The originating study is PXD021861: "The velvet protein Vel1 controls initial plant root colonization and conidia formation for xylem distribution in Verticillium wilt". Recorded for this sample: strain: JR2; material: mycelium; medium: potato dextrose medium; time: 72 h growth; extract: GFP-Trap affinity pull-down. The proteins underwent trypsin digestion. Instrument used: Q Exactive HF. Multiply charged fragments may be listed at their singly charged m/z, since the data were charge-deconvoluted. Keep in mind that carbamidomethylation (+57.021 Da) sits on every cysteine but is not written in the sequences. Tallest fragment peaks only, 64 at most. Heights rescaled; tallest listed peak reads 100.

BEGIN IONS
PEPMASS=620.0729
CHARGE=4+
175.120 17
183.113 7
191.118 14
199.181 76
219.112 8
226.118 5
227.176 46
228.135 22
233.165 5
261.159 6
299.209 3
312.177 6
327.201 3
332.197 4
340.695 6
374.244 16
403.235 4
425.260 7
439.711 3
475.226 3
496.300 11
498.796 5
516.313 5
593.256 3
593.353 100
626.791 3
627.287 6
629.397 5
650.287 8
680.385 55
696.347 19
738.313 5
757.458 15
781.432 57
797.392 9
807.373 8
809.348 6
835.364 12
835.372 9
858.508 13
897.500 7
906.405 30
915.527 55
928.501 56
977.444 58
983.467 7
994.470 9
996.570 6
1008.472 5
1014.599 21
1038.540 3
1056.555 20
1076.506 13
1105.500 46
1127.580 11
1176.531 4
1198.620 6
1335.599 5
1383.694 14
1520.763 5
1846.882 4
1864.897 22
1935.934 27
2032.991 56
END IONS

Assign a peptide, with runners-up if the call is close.
1. LIFAPAGSEAHGQAAQFTSPALHR | 0.99

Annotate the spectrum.
593.353 y5, 199.181 a2, 781.432 y7, 2032.991 y20, 928.501 y8, 680.385 y6, 227.176 b2, 1935.934 y19, 1864.897 y18, 1056.555 y9, 175.120 y1, 374.244 b3, 191.118 int FA-CO, 1383.694 y13, 1127.580 y10, 496.300 y4, 219.112 int FA, 425.260 y3, 340.695 y6^2, 261.159 int IF, 1198.620 y11, 312.177 y2, 226.118 int PAG, 1520.763 y14, 233.165 int IF-CO, 1008.472 y20-NH3^2, 1846.882 y18-H2O, 332.197 int IFA, 1038.540 y9-H2O

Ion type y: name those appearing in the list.
y1, y2, y3, y4, y5, y6, y7, y8, y9, y10, y11, y13, y14, y18, y19 and y20.